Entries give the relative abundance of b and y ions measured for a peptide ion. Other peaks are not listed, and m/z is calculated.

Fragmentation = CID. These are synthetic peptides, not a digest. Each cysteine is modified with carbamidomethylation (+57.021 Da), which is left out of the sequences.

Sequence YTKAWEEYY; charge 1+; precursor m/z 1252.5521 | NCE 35
mz:393.213; intensity:2; ann:b3
mz:464.250; intensity:7; ann:b4
mz:474.187; intensity:2; ann:y3
mz:603.230; intensity:2; ann:y4
mz:650.330; intensity:21; ann:b5
mz:779.372; intensity:29; ann:b6
mz:789.309; intensity:12; ann:y5
mz:860.346; intensity:3; ann:y6
mz:908.415; intensity:45; ann:b7
mz:988.441; intensity:23; ann:y7
mz:1071.478; intensity:100; ann:b8
mz:1089.489; intensity:5; ann:y8

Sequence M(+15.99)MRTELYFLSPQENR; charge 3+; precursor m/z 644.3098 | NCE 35
mz:289.162; intensity:10; ann:y2
mz:322.162; intensity:25; ann:y5²⁺
mz:365.678; intensity:20; ann:y6²⁺
mz:418.204; intensity:5; ann:y3
mz:422.220; intensity:7; ann:y7²⁺
mz:435.184; intensity:1; ann:b3
mz:471.215; intensity:9; ann:b7²⁺
mz:495.754; intensity:6; ann:y8²⁺
mz:536.232; intensity:11; ann:b4
mz:544.749; intensity:36; ann:b8²⁺
mz:546.263; intensity:17; ann:y4
mz:577.285; intensity:5; ann:y9²⁺
mz:601.291; intensity:93; ann:b9²⁺
mz:633.828; intensity:2; ann:y10²⁺
mz:665.275; intensity:3; ann:b5
mz:693.333; intensity:2; ann:b11²⁺
mz:730.348; intensity:100; ann:y6
mz:748.873; intensity:1; ann:y12²⁺
mz:757.363; intensity:3; ann:b12²⁺
mz:778.359; intensity:5; ann:b6
mz:821.884; intensity:4; ann:b13²⁺
mz:826.923; intensity:3; ann:y13²⁺
mz:843.432; intensity:22; ann:y7
mz:878.905; intensity:1; ann:b14²⁺
mz:941.422; intensity:13; ann:b7
mz:990.500; intensity:7; ann:y8
mz:1088.490; intensity:11; ann:b8
mz:1201.574; intensity:8; ann:b9
mz:1288.606; intensity:5; ann:b10

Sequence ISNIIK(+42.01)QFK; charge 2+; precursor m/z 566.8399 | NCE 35
mz:201.123; intensity:7; ann:b2
mz:294.181; intensity:9; ann:y2
mz:315.166; intensity:18; ann:b3
mz:353.218; intensity:2; ann:y5²⁺
mz:409.760; intensity:3; ann:y6²⁺
mz:420.253; intensity:4; ann:b7²⁺
mz:422.240; intensity:19; ann:y3
mz:428.250; intensity:32; ann:b4
mz:466.782; intensity:24; ann:y7²⁺
mz:493.787; intensity:7; ann:b8²⁺
mz:510.298; intensity:58; ann:y8²⁺
mz:541.334; intensity:22; ann:b5
mz:592.345; intensity:57; ann:y4
mz:705.429; intensity:100; ann:y5
mz:711.440; intensity:15; ann:b6
mz:818.513; intensity:19; ann:y6
mz:839.499; intensity:10; ann:b7
mz:932.556; intensity:28; ann:y7
mz:986.567; intensity:18; ann:b8
mz:1019.588; intensity:11; ann:y8

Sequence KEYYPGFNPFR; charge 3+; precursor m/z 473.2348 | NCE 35
mz:175.119; intensity:2; ann:y1
mz:210.124; intensity:17; ann:y3²⁺
mz:258.145; intensity:4; ann:b2
mz:267.145; intensity:21; ann:y4²⁺
mz:322.187; intensity:5; ann:y2
mz:340.679; intensity:87; ann:y5²⁺
mz:341.166; intensity:15; ann:b5²⁺
mz:369.676; intensity:12; ann:b6²⁺
mz:417.716; intensity:29; ann:y7²⁺
mz:419.240; intensity:100; ann:y3
mz:421.208; intensity:10; ann:b3
mz:443.211; intensity:66; ann:b7²⁺
mz:499.248; intensity:6; ann:y8²⁺
mz:500.232; intensity:63; ann:b8²⁺
mz:533.283; intensity:83; ann:y4
mz:548.759; intensity:1; ann:b9²⁺
mz:584.271; intensity:40; ann:b4
mz:680.352; intensity:9; ann:y5
mz:681.324; intensity:4; ann:b5
mz:737.373; intensity:7; ann:y6
mz:738.346; intensity:51; ann:b6
mz:885.414; intensity:13; ann:b7
mz:999.457; intensity:4; ann:b8

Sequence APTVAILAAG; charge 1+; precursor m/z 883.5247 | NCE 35
mz:369.213; intensity:2; ann:b4
mz:440.250; intensity:4; ann:b5
mz:553.334; intensity:10; ann:b6
mz:666.419; intensity:24; ann:b7
mz:737.456; intensity:57; ann:b8
mz:808.493; intensity:100; ann:b9

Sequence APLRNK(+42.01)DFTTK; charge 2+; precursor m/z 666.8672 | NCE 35
mz:248.160; intensity:10; ann:y2
mz:282.181; intensity:2; ann:b3
mz:349.208; intensity:7; ann:y3
mz:419.233; intensity:2; ann:b7²⁺
mz:438.282; intensity:4; ann:b4
mz:448.230; intensity:1; ann:y7²⁺
mz:492.767; intensity:3; ann:b8²⁺
mz:496.277; intensity:59; ann:y4
mz:526.280; intensity:3; ann:y8²⁺
mz:543.291; intensity:3; ann:b9²⁺
mz:552.325; intensity:2; ann:b5
mz:582.822; intensity:3; ann:y9²⁺
mz:593.814; intensity:6; ann:b10²⁺
mz:611.304; intensity:4; ann:y5
mz:631.349; intensity:8; ann:y10²⁺
mz:722.431; intensity:5; ann:b6
mz:781.409; intensity:2; ann:y6
mz:837.458; intensity:100; ann:b7
mz:895.452; intensity:4; ann:y7
mz:984.526; intensity:16; ann:b8
mz:1051.553; intensity:2; ann:y8
mz:1085.574; intensity:22; ann:b9
mz:1164.637; intensity:1; ann:y9
mz:1186.621; intensity:16; ann:b10

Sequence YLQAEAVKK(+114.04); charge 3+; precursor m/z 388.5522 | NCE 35
mz:244.663; intensity:1; ann:y3²⁺
mz:261.156; intensity:9; ann:y1
mz:277.155; intensity:52; ann:b2
mz:280.182; intensity:6; ann:y4²⁺
mz:344.703; intensity:2; ann:y5²⁺
mz:380.222; intensity:11; ann:y6²⁺
mz:405.213; intensity:7; ann:b3
mz:444.251; intensity:100; ann:y7²⁺
mz:476.250; intensity:3; ann:b4
mz:488.319; intensity:10; ann:y3
mz:500.793; intensity:19; ann:y8²⁺
mz:559.356; intensity:15; ann:y4
mz:605.293; intensity:4; ann:b5
mz:676.330; intensity:2; ann:b6
mz:688.399; intensity:4; ann:y5
mz:759.436; intensity:2; ann:y6

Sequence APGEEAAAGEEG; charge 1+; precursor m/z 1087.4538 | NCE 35
mz:355.161; intensity:4; ann:b4
mz:462.183; intensity:4; ann:y5
mz:484.204; intensity:23; ann:b5
mz:555.241; intensity:21; ann:b6
mz:604.257; intensity:5; ann:y7
mz:626.278; intensity:34; ann:b7
mz:697.315; intensity:47; ann:b8
mz:733.300; intensity:7; ann:y8
mz:754.337; intensity:11; ann:b9
mz:883.379; intensity:95; ann:b10
mz:919.364; intensity:9; ann:y10
mz:1012.422; intensity:100; ann:b11
mz:1016.417; intensity:16; ann:y11

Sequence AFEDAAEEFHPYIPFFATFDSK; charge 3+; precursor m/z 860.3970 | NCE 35
mz:348.155; intensity:3; ann:b3
mz:463.182; intensity:3; ann:b4
mz:530.261; intensity:18; ann:y9²⁺
mz:534.219; intensity:7; ann:b5
mz:586.803; intensity:3; ann:y10²⁺
mz:597.288; intensity:3; ann:y5
mz:605.257; intensity:6; ann:b6
mz:668.325; intensity:4; ann:y6
mz:704.296; intensity:2; ann:b12²⁺
mz:716.861; intensity:7; ann:y12²⁺
mz:734.299; intensity:5; ann:b7
mz:760.838; intensity:6; ann:b13²⁺
mz:785.390; intensity:19; ann:y13²⁺
mz:815.393; intensity:7; ann:y7
mz:923.446; intensity:20; ann:y15²⁺
mz:956.433; intensity:4; ann:b16²⁺
mz:962.462; intensity:2; ann:y8
mz:987.967; intensity:43; ann:y16²⁺
mz:991.952; intensity:5; ann:b17²⁺
mz:1010.410; intensity:7; ann:b9
mz:1023.486; intensity:67; ann:y17²⁺
mz:1059.515; intensity:50; ann:y9
mz:1116.518; intensity:63; ann:y19²⁺
mz:1147.469; intensity:3; ann:b10
mz:1172.599; intensity:8; ann:y10
mz:1173.523; intensity:7; ann:b20²⁺
mz:1181.039; intensity:100; ann:y20²⁺
mz:1407.585; intensity:2; ann:b12
mz:1432.715; intensity:5; ann:y12
mz:1520.669; intensity:6; ann:b13

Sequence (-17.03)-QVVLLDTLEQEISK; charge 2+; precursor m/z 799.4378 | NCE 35
mz:234.145; intensity:8; ann:y2
mz:310.176; intensity:15; ann:b3
mz:347.229; intensity:17; ann:y3
mz:423.260; intensity:52; ann:b4
mz:474.256; intensity:3; ann:y8²⁺
mz:476.271; intensity:37; ann:y4
mz:531.769; intensity:5; ann:y9²⁺
mz:536.344; intensity:56; ann:b5
mz:588.311; intensity:19; ann:y10²⁺
mz:604.330; intensity:36; ann:y5
mz:644.853; intensity:41; ann:y11²⁺
mz:651.371; intensity:32; ann:b6
mz:694.388; intensity:47; ann:y12²⁺
mz:733.373; intensity:79; ann:y6
mz:743.922; intensity:57; ann:y13²⁺
mz:752.419; intensity:30; ann:b7
mz:846.457; intensity:26; ann:y7
mz:865.503; intensity:22; ann:b8
mz:947.504; intensity:37; ann:y8
mz:994.546; intensity:32; ann:b9
mz:1062.531; intensity:100; ann:y9
mz:1122.604; intensity:14; ann:b10
mz:1175.615; intensity:36; ann:y10
mz:1251.647; intensity:24; ann:b11
mz:1288.699; intensity:4; ann:y11
mz:1364.731; intensity:43; ann:b12
mz:1387.768; intensity:2; ann:y12
mz:1451.763; intensity:28; ann:b13

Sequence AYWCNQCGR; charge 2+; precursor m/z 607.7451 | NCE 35
mz:232.140; intensity:4; ann:y2
mz:235.108; intensity:4; ann:b2
mz:392.171; intensity:13; ann:y3
mz:421.187; intensity:6; ann:b3
mz:490.695; intensity:100; ann:y7²⁺
mz:520.230; intensity:6; ann:y4
mz:572.227; intensity:6; ann:y8²⁺
mz:581.218; intensity:5; ann:b4
mz:634.273; intensity:18; ann:y5
mz:695.261; intensity:3; ann:b5
mz:794.303; intensity:29; ann:y6
mz:823.319; intensity:5; ann:b6
mz:980.383; intensity:17; ann:y7
mz:983.350; intensity:3; ann:b7
mz:1040.371; intensity:1; ann:b8

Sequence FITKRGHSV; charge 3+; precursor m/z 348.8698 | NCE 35
mz:118.086; intensity:2; ann:y1
mz:205.118; intensity:4; ann:y2
mz:261.160; intensity:8; ann:b2
mz:342.177; intensity:3; ann:y3
mz:392.725; intensity:100; ann:y7²⁺
mz:420.746; intensity:21; ann:b7²⁺
mz:449.267; intensity:37; ann:y8²⁺
mz:464.262; intensity:20; ann:b8²⁺